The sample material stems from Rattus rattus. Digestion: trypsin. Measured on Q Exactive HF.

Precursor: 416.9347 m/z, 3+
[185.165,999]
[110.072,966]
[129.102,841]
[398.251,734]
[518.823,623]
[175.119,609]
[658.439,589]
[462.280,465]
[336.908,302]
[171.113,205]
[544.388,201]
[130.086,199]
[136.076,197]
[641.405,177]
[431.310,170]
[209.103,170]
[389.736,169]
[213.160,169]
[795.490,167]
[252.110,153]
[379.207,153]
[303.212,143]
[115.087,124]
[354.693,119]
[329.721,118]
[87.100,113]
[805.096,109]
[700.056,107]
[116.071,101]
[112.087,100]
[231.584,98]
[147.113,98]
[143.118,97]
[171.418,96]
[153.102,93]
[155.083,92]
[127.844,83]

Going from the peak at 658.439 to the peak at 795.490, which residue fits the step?
Between the peaks lies a gap of 137.051, matching histidine (H), for which the residue mass is 137.059.

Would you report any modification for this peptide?
No, none to report.

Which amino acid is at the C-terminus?
Arginine, symbol R.

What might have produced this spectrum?
VILGAHNIKKR (prob. 0.99)

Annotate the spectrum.
| m/z | ion |
|---|---|
| 175.12 | y1 |
| 303.21 | y2 |
| 431.31 | y3 |
| 544.39 | y4 |
| 658.44 | y5 |
| 329.72 | y5 2+ |
| 795.49 | y6 |
| 398.25 | y6 2+ |
| 462.28 | y8 2+ |
| 518.82 | y9 2+ |
| 213.16 | b2 |
| 641.41 | y5-NH3 |
| 389.74 | y6-NH3 2+ |
| 185.17 | a2 |
| 143.12 | int. LG-CO |
| 171.11 | int. LG |
| 209.10 | int. AH |
| 252.11 | int. HN |
| 379.21 | int. LGAH |
| 110.07 | H immonium |
| 112.09 | R-NH3 immonium |

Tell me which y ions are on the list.
y1, y2, y3, y4, y5, y6, y8 and y9.

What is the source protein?
Granzyme-like protein 2 (Mcpt10, Q06606, Rattus norvegicus), residues 73 to 83; it is shared, with other genes numbering 3.

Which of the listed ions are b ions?
b2.